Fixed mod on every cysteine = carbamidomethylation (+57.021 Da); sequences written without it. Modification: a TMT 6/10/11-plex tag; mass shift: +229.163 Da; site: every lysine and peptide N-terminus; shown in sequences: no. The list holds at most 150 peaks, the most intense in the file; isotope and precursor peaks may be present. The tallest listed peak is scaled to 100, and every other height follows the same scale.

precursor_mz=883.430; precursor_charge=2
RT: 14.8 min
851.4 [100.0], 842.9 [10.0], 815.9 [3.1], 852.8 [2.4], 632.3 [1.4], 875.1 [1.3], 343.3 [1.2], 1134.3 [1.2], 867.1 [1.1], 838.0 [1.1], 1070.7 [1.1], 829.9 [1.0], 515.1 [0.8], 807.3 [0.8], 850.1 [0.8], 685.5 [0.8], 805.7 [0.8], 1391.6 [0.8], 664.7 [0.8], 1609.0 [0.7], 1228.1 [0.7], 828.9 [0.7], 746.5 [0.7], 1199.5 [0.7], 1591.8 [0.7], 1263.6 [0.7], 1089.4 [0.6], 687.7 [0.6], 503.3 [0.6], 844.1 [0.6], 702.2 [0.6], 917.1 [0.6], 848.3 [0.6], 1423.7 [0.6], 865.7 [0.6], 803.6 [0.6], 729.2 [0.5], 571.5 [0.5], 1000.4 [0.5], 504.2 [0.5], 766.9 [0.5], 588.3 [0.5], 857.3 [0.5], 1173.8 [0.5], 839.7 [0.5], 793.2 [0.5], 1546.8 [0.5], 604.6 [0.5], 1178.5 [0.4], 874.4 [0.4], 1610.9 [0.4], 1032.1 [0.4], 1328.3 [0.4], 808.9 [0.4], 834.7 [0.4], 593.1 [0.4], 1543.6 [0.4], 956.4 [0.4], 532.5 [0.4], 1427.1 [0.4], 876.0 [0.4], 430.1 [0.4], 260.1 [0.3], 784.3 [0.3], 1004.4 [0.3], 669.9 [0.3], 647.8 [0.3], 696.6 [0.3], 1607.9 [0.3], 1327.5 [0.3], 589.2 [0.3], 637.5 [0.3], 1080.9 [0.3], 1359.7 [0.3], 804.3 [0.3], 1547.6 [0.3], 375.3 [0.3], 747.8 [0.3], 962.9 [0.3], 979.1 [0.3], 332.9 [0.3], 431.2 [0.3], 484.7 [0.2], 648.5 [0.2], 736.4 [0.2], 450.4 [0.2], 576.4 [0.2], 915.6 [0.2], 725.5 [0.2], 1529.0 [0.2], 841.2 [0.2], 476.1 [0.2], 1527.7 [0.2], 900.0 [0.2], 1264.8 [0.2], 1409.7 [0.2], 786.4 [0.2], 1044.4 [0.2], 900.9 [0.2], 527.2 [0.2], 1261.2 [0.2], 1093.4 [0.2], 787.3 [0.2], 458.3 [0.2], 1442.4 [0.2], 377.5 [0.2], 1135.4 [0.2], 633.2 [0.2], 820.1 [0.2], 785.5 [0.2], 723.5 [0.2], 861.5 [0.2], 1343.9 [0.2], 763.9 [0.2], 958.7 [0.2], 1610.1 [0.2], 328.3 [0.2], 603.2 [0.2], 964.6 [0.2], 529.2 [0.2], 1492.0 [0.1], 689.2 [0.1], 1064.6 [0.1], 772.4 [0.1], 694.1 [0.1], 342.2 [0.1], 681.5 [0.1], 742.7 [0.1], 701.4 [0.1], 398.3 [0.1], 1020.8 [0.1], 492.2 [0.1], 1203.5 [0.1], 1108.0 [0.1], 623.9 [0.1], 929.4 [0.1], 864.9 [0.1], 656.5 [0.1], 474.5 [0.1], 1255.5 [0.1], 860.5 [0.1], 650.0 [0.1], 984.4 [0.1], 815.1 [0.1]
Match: LCENGNM[+15.9949]NNVVTR
Est. probability: 60%
Next best: none
Fragment annotation: none

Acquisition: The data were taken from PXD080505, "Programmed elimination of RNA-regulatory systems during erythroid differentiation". Species listed for the study: Homo sapiens and Mus musculus. Conditions of this sample: material: sorted blood reticulocytes; method: TMT multiplexed, SPS-MS3 with FAIMS; fraction: BPRP fraction 11. The sample was digested using trypsin. The method of fragmentation was CID. Fragment m/z values are accurate only to about 0.5.